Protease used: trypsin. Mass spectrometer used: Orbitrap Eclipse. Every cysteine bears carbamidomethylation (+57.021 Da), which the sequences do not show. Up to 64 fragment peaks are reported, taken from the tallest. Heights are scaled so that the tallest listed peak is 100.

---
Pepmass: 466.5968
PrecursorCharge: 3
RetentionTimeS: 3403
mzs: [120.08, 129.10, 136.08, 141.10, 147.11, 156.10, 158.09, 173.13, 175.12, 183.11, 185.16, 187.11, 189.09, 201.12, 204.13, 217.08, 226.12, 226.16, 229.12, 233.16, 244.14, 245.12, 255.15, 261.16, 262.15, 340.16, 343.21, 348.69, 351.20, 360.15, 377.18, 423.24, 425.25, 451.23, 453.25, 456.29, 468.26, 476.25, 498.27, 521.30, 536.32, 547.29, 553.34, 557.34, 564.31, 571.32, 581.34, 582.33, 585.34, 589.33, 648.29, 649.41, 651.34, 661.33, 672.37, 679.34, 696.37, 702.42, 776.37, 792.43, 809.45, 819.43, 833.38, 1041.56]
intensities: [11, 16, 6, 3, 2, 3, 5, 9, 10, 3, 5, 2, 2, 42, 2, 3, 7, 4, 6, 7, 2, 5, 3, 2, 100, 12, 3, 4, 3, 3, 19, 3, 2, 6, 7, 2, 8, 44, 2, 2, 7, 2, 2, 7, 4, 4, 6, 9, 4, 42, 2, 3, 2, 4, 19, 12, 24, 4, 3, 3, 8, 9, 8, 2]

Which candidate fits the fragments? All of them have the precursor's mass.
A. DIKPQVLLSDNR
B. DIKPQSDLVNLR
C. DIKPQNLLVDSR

The answer is DIKPQNLLVDSR, option C.

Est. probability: 0.99
Assigned peaks:
ion	m/z
y1-NH3	158.09
y1	175.12
a2	201.12
internal-PQ	226.12
internal-KP	226.16
b2	229.12
y2-H2O	244.14
y2-NH3	245.12
y2	262.15
internal-PQN	340.16
b6^2	348.69
y3-NH3	360.15
y3	377.18
internal-PQNL	453.25
internal-KPQN	468.26
y4	476.25
b5-H2O	564.31
y5-H2O	571.32
b5	582.33
y10^2	585.34
y5	589.33
b6-NH3	679.34
b6	696.37
b7	809.45